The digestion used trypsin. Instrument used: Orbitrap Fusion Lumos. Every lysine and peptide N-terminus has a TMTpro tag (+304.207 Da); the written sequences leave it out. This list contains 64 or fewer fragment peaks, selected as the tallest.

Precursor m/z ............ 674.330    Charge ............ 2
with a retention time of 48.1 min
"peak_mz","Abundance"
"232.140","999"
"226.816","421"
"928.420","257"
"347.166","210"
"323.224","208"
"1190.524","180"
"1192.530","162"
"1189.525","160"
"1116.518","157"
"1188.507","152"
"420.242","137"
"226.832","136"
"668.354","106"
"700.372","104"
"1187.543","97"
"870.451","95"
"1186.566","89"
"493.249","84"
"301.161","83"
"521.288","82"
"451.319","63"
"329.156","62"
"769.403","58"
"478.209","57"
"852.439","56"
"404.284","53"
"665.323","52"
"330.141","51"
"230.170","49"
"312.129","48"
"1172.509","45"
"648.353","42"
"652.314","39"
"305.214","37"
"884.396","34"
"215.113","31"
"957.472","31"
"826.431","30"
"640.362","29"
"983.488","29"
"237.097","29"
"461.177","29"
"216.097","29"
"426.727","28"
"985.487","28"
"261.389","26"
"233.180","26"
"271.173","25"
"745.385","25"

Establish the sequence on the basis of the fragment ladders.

The precursor appears at m/z 674.330 with charge 2+; its neutral mass is 1346.645 Da.

y ladder, starting at 19.018 for water plus a proton, read from the C-terminus:
y2 232.140: +213.122 = a gap (could be G + R, or N + V, in either order)
y3 347.166: +115.026 = tentatively D
y4 478.209: +131.043 = M
y? 928.420: +450.211 = a gap that this step does not resolve
Step from the last y ion to MH+: 419.23 = D with the terminal +304.21

Starting from a proton (1.007), the b series reads from the N-terminus:
b1 420.242: +419.235 = D with the terminal +304.21
b2 521.288: +101.046 = T
b3 668.354: +147.066 = F
b4 769.403: +101.049 = T
b5 870.451: +101.048 = T
b7 1116.518: +246.067 = a gap (could be D + M, in either order)
Final b -> MH+ less water: 213.12 = a gap (could be G + R, or N + V, in either order)

Putting the steps together: DTFTTM<115.026><213.122>. This is not a full sequence.

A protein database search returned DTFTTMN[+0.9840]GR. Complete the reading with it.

115.026: N[+0.9840], 115.027 by calculation
213.122: GR, 213.123 by calculation
Total: 1346.646 Da calculated, 1346.645 Da from the precursor.

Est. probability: 0.99
Marked peaks:
232.140 → y2
347.166 → y3
478.209 → y4
928.420 → y8
420.242 → b1
521.288 → b2
668.354 → b3
769.403 → b4
870.451 → b5
1116.518 → b7
215.113 → y2-NH3
329.156 → y3-H2O
330.141 → y3-NH3
461.177 → y4-NH3
852.439 → b5-H2O
983.488 → b6-H2O
640.362 → a3
665.323 → precursor-H2O^2
305.214 → cleaved tag